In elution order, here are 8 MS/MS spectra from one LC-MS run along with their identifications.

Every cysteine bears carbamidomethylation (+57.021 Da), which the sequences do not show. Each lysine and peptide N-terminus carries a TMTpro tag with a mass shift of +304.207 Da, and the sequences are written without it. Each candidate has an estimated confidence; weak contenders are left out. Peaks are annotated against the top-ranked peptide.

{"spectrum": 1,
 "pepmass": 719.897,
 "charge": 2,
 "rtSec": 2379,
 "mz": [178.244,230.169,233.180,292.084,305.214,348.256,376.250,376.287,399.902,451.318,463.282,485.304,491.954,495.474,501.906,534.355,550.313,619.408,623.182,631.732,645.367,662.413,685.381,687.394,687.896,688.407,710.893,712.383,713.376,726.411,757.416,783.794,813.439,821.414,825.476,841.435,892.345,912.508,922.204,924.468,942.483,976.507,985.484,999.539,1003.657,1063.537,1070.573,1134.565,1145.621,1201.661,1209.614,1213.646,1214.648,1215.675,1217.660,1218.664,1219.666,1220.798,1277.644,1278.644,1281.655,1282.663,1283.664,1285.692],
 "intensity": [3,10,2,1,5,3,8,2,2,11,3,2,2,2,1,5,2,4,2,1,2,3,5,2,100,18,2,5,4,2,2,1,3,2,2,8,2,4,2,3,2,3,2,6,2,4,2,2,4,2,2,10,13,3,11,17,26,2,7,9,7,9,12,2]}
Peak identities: 305.214: tag ion, 348.256: a1, 376.250: b1, 451.318: y1, 463.282: b2, 534.355: y2-64, 550.313: b3, 662.413: y3-64, 685.381: a4, 687.896: precursor-64^2, 710.893: precursor-18^2, 713.376: b4, 726.411: y3, 813.439: a5, 825.476: y4-64, 841.435: b5, 912.508: y5-64, 924.468: b6-64, 976.507: y5, 999.539: y6-64, 1063.537: y6
Suggested sequence: ASSYQM(ox)K (prob. 90%)

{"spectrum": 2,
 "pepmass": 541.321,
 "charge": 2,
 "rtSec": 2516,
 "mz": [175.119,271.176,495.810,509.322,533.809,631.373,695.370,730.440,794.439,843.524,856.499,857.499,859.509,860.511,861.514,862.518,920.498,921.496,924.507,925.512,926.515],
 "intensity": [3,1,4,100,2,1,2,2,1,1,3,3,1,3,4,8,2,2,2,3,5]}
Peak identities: 175.119: y1, 271.176: y2-17, 509.322: precursor-64^2, 631.373: b4-64, 695.370: b4, 730.440: b5-64, 794.439: b5, 843.524: b6-64
Suggested sequence: TAM(ox)AVLR (prob. 90%)

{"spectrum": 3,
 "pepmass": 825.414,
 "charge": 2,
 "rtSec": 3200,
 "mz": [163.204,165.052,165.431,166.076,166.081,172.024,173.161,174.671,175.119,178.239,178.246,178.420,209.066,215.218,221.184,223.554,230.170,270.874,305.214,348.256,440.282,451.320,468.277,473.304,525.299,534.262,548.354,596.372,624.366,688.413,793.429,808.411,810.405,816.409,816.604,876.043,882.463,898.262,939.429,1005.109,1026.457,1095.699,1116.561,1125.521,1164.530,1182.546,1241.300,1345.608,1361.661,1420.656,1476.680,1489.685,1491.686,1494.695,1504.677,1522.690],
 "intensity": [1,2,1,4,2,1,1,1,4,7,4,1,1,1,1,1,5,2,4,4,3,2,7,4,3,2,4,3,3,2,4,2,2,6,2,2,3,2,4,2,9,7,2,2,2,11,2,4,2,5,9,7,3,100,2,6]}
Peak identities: 175.119: y1, 305.214: tag ion, 440.282: a1, 468.277: b1, 525.299: b2, 534.262: y5, 596.372: a3, 624.366: b3, 816.409: precursor-18^2, 882.463: b7, 939.429: y10, 1026.457: y11, 1116.561: b9, 1125.521: y12, 1164.530: y13-18, 1182.546: y13, 1361.661: b12
Suggested sequence: YGVSGGGFSSASNR (prob. 99%)

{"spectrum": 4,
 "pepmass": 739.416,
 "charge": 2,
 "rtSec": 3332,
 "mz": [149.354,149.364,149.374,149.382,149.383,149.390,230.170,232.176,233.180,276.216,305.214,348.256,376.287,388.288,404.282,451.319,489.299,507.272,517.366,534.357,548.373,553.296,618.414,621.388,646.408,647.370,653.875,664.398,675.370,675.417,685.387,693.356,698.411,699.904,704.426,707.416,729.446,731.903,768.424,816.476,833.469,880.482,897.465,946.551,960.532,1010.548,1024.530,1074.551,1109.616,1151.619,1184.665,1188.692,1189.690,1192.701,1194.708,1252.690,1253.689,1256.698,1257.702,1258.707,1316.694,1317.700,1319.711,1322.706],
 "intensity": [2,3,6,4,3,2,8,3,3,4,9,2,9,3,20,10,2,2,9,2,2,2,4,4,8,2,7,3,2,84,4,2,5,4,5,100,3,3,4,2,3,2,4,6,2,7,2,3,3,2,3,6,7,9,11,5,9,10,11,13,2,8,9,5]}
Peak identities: 305.214: tag ion, 376.287: a1, 404.282: b1, 451.319: y1, 517.366: b2, 534.357: y2-64, 618.414: a3, 621.388: y3-64, 646.408: b3, 685.387: y3, 707.416: precursor-64^2, 729.446: b4-64, 768.424: y4-64, 816.476: b5-64, 880.482: b5, 897.465: y5-64, 1010.548: y6-64, 1074.551: y6
Suggested sequence: VLEM(ox)SM(ox)K (prob. 90%)

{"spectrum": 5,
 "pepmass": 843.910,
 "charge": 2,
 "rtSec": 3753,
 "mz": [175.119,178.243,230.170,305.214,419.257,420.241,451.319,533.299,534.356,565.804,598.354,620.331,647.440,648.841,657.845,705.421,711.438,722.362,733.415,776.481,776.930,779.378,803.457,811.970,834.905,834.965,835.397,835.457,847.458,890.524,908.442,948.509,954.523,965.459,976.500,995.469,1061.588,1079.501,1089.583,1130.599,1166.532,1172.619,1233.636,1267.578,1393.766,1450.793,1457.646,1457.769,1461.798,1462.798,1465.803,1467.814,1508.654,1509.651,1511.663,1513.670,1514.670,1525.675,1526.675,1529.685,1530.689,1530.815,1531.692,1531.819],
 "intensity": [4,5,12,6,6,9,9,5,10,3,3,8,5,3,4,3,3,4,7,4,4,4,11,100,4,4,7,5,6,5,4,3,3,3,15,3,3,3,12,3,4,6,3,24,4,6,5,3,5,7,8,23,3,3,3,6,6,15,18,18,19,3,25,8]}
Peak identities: 175.119: y1, 305.214: tag ion, 420.241: b1, 722.362: b4, 779.378: y6, 834.905: precursor-18^2, 835.397: precursor-17^2, 908.442: b5, 965.459: y7, 995.469: b6, 1079.501: y8, 1166.532: y9, 1267.578: y10
Suggested sequence: DTSNWSNQFQR (prob. 90%)
Apparently also in the isolation window: NNSLNELM(ox)K, charge 2, m/z 843.97; its peaks: 451.319: y1, 533.299: b2, 598.354: y2, 620.331: b3, 711.438: y3, 733.415: b4, 847.458: b5, 954.523: y5, 976.500: b6, 1089.583: b7

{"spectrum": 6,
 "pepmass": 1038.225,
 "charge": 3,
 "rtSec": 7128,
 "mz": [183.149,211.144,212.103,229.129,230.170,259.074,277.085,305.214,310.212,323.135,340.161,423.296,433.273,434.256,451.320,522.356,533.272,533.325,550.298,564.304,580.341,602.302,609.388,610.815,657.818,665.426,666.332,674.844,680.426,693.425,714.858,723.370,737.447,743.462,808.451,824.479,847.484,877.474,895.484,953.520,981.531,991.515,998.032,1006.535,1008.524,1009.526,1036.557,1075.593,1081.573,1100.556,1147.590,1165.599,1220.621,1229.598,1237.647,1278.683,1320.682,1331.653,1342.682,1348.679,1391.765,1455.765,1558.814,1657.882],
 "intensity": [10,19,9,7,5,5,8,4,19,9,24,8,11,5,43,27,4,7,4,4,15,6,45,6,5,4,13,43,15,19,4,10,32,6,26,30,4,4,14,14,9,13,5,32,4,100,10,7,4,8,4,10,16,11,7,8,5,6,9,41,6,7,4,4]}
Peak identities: 183.149: internal PL-28, 211.144: internal PL, 212.103: internal NP, 259.074: internal EM(ox)-18, 277.085: internal EM(ox), 305.214: tag ion, 310.212: internal PLV, 340.161: internal PNQ, 423.296: internal PLVI, 433.273: b1, 451.320: y1, 522.356: y2, 550.298: internal PNQPL, 580.341: b2, 609.388: y3, 665.426: a3, 680.426: y4, 693.425: b3, 737.447: y5, 808.451: b4, 824.479: y6, 877.474: b5-18, 895.484: b5, 953.520: y7, 981.531: a6, 991.515: b6-18, 1009.526: b6, 1036.557: y8-64, 1100.556: y8, 1165.599: y9-64, 1220.621: b8, 1229.598: y9, 1278.683: y10-64, 1320.682: a9, 1331.653: b9-17, 1342.682: y10, 1348.679: b9, 1391.765: y11-64, 1455.765: y11, 1558.814: b11, 1657.882: b12
Suggested sequence: QFIDSNPNQPLVILEM(ox)ESGASAK (prob. 99%)

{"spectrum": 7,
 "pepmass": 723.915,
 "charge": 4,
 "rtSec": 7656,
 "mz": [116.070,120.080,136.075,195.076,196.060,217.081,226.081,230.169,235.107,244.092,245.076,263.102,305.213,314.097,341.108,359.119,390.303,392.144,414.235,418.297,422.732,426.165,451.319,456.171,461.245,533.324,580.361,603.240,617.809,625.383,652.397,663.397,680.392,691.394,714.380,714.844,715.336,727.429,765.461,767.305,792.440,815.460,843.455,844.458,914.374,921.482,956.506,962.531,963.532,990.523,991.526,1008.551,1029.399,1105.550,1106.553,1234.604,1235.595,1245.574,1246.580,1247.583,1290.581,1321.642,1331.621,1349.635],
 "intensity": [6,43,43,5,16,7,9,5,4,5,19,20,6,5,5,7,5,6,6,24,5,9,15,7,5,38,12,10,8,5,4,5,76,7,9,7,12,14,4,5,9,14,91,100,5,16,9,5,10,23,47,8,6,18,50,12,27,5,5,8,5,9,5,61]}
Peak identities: 120.080: Imm-F, 305.213: tag ion, 390.303: a1, 418.297: b1, 451.319: y1, 580.361: y2, 663.397: b4, 727.429: y3, 765.461: y7^2, 792.440: b5, 921.482: b6
Suggested sequence: LSSAEELSEIKEQLFEK (prob. 90%)

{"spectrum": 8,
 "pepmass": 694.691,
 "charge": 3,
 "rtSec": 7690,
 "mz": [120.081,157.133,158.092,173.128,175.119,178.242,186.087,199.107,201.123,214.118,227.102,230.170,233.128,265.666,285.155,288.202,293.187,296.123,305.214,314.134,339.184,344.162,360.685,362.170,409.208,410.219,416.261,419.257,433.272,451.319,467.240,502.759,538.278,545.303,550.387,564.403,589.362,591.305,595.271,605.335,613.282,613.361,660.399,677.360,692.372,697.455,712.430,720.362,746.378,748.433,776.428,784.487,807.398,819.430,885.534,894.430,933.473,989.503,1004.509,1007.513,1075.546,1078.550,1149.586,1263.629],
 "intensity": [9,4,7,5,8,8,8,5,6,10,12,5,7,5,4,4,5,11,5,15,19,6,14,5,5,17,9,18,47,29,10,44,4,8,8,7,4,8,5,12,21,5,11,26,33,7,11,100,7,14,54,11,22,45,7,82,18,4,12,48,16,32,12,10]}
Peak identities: 120.081: Imm-F, 158.092: y1-17, 173.128: internal LS-28, 175.119: y1, 186.087: internal NA, 201.123: internal LS, 214.118: internal VN, 285.155: internal VNA, 288.202: y2, 305.214: tag ion, 416.261: y3, 419.257: b1, 545.303: y4, 605.335: b2, 692.372: y5, 720.362: b3, 807.398: y6, 819.430: b4, 894.430: y7, 933.473: b5, 989.503: y8-18, 1004.509: b6, 1007.513: y8, 1075.546: b7, 1078.550: y9, 1149.586: y10, 1263.629: y11
Suggested sequence: NWDVNAALSDFEQLR (prob. 99%)

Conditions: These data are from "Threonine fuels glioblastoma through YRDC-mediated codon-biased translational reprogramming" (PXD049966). Sample organism: Homo sapiens. The study asks how threonine and the tRNA t6A-modifying enzyme YRDC support elevated translation in glioblastoma stem cells. Proteomes of patient-derived glioblastoma stem cells grown in control or threonine-altered medium were compared using multiplexed TMTpro labelling. Cell pellets lysed in NP-40 buffer with protease and phosphatase inhibitors; 50 µg protein trypsin-digested, TMTpro labelled, fractionated, and analysed on an Orbitrap Fusion Lumos with MS2 acquisition. Sample details: strain: GSC456; material: glioblastoma stem cells; health: glioblastoma; fraction: 04. Cleaved with trypsin. Instrument: Orbitrap Fusion Lumos; fragmentation: HCD.